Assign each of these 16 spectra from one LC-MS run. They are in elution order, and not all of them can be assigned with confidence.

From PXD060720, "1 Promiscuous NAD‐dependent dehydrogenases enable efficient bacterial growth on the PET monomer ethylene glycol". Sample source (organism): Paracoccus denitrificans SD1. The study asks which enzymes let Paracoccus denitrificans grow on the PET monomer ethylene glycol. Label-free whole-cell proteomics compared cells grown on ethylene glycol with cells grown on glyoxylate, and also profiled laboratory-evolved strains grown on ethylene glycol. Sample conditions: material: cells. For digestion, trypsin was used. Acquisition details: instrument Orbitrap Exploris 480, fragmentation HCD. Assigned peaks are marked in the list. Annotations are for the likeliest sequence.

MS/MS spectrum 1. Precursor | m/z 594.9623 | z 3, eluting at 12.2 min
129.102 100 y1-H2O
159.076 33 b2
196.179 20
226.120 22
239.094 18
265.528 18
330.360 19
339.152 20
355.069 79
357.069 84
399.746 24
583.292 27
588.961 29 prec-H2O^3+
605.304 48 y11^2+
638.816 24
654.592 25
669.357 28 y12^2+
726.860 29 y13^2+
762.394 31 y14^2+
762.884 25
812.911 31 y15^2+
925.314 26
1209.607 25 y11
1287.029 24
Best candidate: TGTADKPRPTGGYYGNK
Estimated probability: 0.90
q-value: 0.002
Protein's organism: Paracoccus denitrificans

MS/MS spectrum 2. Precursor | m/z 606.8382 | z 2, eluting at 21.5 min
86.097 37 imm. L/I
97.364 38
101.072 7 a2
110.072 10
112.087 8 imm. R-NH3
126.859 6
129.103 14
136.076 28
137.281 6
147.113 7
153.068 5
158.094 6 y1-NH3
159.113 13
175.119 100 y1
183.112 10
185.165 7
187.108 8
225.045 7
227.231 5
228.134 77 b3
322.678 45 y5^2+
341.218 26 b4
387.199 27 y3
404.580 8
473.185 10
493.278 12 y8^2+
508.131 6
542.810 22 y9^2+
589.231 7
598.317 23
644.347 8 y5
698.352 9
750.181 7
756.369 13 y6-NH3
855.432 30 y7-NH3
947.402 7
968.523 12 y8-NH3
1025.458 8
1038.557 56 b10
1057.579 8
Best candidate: GAVLVETRPDR
Estimated probability: 0.95
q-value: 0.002
Protein's organism: Paracoccus denitrificans

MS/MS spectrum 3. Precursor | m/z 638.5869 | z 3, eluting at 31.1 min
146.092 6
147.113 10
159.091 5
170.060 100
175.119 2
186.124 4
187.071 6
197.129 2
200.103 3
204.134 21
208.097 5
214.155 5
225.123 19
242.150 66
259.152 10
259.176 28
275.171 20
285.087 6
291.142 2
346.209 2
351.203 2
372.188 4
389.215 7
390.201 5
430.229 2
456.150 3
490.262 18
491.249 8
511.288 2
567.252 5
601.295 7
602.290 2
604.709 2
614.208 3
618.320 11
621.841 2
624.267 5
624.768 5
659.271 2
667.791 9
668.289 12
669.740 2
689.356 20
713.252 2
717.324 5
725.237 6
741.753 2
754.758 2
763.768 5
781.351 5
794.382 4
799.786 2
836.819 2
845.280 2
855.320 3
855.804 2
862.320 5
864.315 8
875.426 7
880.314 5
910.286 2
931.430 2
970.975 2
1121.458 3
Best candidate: no reliable match

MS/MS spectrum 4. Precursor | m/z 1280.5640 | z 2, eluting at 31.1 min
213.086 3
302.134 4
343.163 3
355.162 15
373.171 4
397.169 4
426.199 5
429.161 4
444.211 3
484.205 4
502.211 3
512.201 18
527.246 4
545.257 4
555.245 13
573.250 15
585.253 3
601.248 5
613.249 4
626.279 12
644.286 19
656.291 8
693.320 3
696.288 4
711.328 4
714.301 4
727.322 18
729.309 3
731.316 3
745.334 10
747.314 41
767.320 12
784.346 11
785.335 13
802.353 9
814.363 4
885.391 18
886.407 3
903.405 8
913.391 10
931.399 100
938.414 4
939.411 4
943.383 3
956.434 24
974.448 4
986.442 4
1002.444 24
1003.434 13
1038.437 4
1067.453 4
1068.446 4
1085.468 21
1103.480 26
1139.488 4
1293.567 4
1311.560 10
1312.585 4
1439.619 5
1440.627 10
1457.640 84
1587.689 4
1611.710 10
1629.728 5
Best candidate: unidentified

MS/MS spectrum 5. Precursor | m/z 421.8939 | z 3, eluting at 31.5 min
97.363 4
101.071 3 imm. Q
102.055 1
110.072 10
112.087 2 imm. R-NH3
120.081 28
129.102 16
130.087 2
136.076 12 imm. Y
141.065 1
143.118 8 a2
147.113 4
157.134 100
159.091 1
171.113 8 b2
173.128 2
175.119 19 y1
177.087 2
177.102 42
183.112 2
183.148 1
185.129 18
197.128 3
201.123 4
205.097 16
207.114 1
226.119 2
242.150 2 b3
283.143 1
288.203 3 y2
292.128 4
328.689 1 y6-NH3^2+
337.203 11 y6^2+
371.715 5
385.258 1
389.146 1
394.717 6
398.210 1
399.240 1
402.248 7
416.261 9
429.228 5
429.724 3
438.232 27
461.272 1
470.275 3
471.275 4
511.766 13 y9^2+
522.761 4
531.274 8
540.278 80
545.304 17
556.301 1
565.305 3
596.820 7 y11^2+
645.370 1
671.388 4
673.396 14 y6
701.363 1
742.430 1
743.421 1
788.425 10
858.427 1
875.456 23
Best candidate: AVAADYVTQGIR
Estimated probability: 0.50

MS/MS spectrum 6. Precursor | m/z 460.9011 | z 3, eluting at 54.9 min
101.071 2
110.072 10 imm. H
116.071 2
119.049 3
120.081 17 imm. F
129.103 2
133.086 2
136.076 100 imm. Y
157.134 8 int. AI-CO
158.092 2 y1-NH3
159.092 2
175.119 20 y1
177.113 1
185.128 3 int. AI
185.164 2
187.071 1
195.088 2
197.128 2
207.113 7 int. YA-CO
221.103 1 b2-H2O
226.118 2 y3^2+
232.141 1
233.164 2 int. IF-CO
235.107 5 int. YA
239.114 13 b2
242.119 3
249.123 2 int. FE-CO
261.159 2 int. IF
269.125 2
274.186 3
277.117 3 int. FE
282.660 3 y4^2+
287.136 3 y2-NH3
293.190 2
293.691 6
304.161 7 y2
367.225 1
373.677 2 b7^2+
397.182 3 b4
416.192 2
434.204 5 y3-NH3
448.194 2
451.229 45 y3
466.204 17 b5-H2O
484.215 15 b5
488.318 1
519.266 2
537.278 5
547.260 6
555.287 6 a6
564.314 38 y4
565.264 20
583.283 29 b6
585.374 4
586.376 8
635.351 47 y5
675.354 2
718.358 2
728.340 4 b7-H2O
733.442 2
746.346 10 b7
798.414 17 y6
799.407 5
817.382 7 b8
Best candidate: HTTGSVYAIFER
Estimated probability: 0.90

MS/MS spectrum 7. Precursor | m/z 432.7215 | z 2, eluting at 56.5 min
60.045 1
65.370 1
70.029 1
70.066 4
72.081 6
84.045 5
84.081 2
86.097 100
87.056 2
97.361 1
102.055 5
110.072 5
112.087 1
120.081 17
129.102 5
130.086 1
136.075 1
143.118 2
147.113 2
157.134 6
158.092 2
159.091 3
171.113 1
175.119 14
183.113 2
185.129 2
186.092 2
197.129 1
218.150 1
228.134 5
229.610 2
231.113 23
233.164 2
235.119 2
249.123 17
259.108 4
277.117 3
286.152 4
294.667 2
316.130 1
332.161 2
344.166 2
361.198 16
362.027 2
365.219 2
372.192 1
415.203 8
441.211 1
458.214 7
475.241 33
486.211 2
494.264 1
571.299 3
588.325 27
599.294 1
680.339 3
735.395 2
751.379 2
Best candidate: no peptide assigned

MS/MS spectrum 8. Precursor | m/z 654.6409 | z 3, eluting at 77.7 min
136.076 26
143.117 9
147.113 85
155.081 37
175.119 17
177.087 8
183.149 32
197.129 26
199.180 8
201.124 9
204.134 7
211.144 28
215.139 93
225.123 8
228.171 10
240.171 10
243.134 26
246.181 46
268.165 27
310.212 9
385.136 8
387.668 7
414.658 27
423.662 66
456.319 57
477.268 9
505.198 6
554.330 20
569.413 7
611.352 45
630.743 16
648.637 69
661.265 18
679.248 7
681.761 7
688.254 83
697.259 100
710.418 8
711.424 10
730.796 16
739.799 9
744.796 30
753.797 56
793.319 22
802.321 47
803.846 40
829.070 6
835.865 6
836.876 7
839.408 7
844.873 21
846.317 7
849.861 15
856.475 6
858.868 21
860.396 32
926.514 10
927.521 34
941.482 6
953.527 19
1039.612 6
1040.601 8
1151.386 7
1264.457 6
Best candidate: unassigned

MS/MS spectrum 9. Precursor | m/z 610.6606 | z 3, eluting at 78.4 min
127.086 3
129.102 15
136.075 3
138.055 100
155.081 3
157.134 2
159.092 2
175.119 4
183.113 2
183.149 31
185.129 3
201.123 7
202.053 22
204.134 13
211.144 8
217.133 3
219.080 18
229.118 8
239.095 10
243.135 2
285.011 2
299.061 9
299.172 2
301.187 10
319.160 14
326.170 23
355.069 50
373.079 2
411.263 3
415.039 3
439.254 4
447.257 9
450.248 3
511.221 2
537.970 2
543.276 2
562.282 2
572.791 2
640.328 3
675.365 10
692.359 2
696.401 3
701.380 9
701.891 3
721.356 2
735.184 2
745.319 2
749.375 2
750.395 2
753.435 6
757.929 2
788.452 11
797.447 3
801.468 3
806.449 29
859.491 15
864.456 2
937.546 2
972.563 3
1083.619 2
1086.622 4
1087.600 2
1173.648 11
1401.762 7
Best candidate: none found

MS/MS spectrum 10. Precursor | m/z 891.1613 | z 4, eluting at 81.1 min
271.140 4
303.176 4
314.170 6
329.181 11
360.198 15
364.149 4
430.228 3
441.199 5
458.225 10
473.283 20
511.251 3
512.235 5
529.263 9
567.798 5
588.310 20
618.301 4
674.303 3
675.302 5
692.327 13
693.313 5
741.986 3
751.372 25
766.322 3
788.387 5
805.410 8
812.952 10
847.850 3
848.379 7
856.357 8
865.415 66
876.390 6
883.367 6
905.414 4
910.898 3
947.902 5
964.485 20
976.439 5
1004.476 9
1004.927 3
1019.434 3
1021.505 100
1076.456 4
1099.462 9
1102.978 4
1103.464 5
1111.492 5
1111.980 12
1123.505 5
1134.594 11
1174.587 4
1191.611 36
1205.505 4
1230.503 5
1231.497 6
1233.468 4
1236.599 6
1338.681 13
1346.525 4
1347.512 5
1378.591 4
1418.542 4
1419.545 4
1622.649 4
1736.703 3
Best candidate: not identified
Some peaks fit a peptide that may have been co-isolated: TNLEAYIANNDRDSNETDNAFGIGVNYDLGGAR, charge 4, m/z 890.66; its peaks: 303.176 is y3; 329.181 is b3; 360.198 is y4; 458.225 is b4; 473.283 is y5; 529.263 is b5; 588.310 is y6; 692.327 is b6; 751.372 is y7; 805.410 is b7; 865.415 is y8; 964.485 is y9; 1021.505 is y10; 1134.594 is y11; 1191.611 is y12; 1338.681 is y13

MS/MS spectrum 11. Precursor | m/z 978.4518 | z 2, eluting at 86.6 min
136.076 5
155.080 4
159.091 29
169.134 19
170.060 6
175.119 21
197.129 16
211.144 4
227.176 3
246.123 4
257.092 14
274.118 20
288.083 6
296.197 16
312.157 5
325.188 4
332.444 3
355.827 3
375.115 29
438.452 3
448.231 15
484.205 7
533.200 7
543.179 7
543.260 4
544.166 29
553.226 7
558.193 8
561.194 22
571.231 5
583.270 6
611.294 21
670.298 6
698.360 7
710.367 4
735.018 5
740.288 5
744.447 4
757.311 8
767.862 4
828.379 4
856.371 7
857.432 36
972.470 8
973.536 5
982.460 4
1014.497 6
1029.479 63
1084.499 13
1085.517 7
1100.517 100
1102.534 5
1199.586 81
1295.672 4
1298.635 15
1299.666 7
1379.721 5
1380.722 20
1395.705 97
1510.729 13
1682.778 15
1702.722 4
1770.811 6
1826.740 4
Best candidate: not identified

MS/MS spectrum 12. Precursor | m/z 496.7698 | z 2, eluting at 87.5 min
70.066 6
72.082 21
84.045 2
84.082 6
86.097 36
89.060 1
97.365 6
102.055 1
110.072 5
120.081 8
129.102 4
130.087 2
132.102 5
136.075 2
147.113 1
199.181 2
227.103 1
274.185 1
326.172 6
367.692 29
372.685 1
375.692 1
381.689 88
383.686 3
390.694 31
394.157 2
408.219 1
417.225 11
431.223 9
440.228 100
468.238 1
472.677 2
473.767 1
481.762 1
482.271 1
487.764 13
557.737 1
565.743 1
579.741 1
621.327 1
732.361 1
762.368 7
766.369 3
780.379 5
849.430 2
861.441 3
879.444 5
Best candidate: none found

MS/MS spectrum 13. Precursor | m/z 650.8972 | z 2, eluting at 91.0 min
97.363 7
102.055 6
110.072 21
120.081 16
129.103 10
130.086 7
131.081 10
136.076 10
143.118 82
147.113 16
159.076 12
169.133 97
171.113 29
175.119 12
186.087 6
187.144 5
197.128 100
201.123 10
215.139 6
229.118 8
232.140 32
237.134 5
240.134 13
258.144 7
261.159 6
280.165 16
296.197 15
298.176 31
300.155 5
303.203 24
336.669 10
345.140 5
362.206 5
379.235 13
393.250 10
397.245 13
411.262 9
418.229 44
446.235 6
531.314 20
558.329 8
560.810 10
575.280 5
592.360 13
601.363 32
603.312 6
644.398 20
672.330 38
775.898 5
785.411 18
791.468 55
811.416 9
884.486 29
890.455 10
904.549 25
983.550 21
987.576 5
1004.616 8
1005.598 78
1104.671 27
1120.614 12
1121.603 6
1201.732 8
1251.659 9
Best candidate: no reliable match
Some peaks fit a peptide that may have been co-isolated: GLSAADLAMHVVLPEVDGR, charge 3, m/z 650.68; its peaks: 171.113 is b2; 175.119 is y1; 232.140 is y2; 258.144 is b3; 446.235 is y4; 575.280 is y5; 672.330 is y6; 785.411 is y7; 884.486 is y8; 983.550 is y9; 1120.614 is y10; 1251.659 is y11

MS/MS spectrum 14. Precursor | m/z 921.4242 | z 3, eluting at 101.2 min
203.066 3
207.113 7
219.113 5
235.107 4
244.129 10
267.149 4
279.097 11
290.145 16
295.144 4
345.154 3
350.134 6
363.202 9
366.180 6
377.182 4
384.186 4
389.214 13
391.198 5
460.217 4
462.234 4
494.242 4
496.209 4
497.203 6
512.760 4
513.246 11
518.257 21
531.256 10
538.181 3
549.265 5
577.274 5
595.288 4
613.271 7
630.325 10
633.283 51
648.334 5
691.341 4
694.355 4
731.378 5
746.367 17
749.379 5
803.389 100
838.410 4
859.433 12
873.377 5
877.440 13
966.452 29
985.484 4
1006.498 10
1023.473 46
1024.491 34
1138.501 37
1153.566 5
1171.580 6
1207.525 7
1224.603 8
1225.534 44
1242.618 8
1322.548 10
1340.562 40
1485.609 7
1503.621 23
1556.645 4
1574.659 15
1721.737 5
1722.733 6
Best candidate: no confident match

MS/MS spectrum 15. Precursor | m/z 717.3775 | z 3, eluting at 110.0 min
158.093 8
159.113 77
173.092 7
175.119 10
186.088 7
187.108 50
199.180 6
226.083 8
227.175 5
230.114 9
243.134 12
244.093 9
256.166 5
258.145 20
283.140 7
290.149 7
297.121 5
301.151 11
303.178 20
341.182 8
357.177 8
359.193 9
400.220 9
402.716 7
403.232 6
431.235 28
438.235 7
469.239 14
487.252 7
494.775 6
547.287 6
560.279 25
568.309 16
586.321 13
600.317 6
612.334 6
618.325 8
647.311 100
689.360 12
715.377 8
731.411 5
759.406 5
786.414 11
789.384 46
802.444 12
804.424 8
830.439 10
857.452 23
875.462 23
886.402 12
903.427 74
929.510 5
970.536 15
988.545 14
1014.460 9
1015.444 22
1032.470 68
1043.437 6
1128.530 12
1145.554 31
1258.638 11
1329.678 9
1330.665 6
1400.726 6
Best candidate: no confident match

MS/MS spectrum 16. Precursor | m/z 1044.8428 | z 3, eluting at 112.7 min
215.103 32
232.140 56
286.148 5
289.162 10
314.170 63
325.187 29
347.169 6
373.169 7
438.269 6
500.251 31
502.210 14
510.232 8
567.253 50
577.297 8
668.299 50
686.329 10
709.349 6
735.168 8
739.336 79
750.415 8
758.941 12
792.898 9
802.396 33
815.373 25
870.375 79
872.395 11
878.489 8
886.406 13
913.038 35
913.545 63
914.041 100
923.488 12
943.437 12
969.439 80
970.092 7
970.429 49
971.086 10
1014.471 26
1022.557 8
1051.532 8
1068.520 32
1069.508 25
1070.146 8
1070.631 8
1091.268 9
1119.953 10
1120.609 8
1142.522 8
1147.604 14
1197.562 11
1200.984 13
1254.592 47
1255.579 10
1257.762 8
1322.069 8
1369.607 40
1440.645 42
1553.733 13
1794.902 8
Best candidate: no confident match